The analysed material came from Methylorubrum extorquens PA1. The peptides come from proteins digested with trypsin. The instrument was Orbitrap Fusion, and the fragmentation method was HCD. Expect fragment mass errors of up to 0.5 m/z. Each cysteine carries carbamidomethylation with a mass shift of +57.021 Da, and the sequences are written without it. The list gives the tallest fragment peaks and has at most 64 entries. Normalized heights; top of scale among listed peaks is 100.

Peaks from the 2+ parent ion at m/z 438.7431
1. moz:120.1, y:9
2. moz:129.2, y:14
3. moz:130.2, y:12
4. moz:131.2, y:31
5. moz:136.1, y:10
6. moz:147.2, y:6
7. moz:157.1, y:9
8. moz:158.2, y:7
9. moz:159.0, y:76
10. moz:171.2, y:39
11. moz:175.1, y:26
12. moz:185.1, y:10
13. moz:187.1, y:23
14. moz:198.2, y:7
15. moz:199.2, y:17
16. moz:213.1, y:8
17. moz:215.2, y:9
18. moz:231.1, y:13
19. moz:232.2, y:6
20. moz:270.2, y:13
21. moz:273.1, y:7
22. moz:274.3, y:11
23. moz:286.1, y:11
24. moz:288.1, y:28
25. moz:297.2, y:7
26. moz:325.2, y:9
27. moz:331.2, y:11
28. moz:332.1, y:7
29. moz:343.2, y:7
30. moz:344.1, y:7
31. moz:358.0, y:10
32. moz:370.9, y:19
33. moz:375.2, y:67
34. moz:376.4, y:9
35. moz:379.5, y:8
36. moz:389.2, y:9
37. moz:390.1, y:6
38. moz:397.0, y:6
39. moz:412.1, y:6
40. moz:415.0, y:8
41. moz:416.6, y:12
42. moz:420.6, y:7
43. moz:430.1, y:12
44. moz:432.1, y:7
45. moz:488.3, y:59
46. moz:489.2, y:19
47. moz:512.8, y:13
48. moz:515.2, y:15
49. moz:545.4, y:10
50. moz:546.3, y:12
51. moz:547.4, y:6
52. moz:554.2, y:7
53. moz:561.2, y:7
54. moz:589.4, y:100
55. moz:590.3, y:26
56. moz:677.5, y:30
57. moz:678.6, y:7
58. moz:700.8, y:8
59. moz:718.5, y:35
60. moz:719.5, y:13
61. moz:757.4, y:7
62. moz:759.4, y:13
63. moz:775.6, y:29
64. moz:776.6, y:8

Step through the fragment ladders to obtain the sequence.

The precursor ion at m/z 438.7431 carries charge 2+, so its neutral mass is 875.472 Da.

y series, C-terminal end first, starting from the mass of water plus a proton (19.018):
y1 175.1: +156.1 = R
y2 274.3: +99.2 = V
y3 375.2: +100.9 = T
y4 488.3: +113.1 = L/I
y5 589.4: +101.1 = T
y6 718.5: +129.1 = E
Last y ion to MH+: 158.0 = possibly A + S, or G + T

b series, N-terminal residue first, counted from a proton (1.007):
b2 159.0: +158.0 = possibly A + S, or G + T
b3 288.1: +129.1 = E
b4 389.2: +101.1 = T

So far the sequence reads (158.0 Da)ETLTVR, with masses in place of the unread parts. L = Leu or Ile.

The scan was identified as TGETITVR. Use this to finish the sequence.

- TG: calculated 158.069, observed 158.0
Calculated mass 875.471 Da; observed 875.472 Da.

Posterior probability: 99%
Ions assigned: {"y1": 175.1, "y2": 274.3, "y3": 375.2, "y4": 488.3, "y5": 589.4, "y6": 718.5, "b2": 159.0, "b3": 288.1, "b4": 389.2, "y1-H2O": 157.1, "y7-H2O": 757.4, "a2": 131.2, "y3 13C": 376.4, "y4 13C": 489.2, "y5 13C": 590.3, "y6 13C": 719.5}